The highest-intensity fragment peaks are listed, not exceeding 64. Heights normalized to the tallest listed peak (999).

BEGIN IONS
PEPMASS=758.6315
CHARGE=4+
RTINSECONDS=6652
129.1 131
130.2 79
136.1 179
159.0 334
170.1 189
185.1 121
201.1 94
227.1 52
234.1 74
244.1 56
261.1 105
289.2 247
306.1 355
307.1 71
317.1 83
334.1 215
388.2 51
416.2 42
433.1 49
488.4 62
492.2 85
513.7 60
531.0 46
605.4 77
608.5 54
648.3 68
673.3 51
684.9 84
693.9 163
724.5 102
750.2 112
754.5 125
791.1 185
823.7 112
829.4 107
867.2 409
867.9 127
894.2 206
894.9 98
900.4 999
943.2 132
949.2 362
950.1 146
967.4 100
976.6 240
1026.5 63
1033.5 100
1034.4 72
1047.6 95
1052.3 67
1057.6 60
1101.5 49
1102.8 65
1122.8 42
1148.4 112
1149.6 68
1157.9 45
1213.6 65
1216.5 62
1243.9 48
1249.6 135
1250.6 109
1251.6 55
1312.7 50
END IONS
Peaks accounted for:
y(2) +MR	306.1
y(4) +SV	492.2
y(5) +L	605.4
y(8) +NEQ	976.6
y(9) +G	1033.5
y(10) +D	1148.4
y(11) +T	1249.6
y(12)++ +H	693.9
y(13)++ +I	750.2
y(19)+++	724.5
y(21)+++ +AE	791.1
y(22)+++ +D	829.4
y(23)+++ +L	867.2
y(25)+++ +FV	949.2
b(2) +WF	334.1
b(3) +V	433.1
y(2)-NH3	289.2
y(3)-NH3	388.2
y(18)-H2O++	1026.5
b(2)-NH3	317.1
b(9)-NH3	1101.5
b(10)-NH3	1216.5
y(16)++ or y(24)+++	900.4
Imm-W	159.0
y(9) isotope	1034.4
y(11) isotope	1250.6
Interpretation: WFVLDAETRDLVSIHTDGNEQLSVMR, almost certain
Monoisotopic mass: 3030.4869 Da
Intensity explained: 59%
Backbone bonds with an ion: 15 of 25
Source protein: Echinoderm microtubule-associated protein-like 4 (Eml4, Q3UMY5)
Species: Mus musculus
Neutral mass: 3030.497 Da
Order taken from the database: A6-E7, T8-S13, N19-Q21, S23-V24, M25-R26

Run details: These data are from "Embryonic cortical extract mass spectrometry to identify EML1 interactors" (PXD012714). This sample is of Mus musculus origin. Sample conditions: strain: Swiss; material: embryonic cerebral cortex lysate; time: embryonic day 13.5; extract: Strep-Tactin pull-down, on-bead tryptic digest. Digested with trypsin. Precursors were fragmented using HCD; instrument: Orbitrap Fusion. Fragment tolerance: 0.5 m/z.